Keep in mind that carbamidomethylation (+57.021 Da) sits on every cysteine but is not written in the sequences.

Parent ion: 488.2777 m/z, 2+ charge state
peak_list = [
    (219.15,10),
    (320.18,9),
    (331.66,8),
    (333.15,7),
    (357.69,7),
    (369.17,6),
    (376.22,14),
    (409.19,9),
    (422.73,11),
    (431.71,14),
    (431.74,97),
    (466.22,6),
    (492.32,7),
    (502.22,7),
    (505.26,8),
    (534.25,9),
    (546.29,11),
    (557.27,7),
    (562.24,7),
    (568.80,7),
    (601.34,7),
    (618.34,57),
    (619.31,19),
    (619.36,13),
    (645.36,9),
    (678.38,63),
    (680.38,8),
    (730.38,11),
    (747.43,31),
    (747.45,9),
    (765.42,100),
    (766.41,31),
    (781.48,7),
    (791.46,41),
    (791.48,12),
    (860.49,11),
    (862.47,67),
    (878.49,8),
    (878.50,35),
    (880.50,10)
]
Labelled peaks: 492.32 y4, 678.38 y6, 791.46 y7, 878.50 y8, 730.38 b7, 860.49 y8-H2O
Leading candidate: PSIGEFVVK (prob. 0.95)
PTMs: none
Molecular formula: C46H74N10O13
Monoisotopic mass: 974.5437 Da
Mass error: -2.9 ppm
Intensity explained: 21%
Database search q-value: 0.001
Taxon: Candidatus Lokiarchaeum
Precursor neutral mass: 974.541 Da
Residues the ladder does not order: G4-E5, F6-V7, V8-K9
Probably co-isolated: LPFLEASAK, 2+, precursor 488.28. Ions: 376.22 y4, 505.26 y5, 618.34 y6, 765.42 y7, 862.47 y8

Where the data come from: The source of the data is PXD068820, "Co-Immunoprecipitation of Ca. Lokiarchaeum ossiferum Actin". Organism: Candidatus Lokiarchaeum ossiferum. The digestion used trypsin. Instrument for these spectra: timsTOF HT.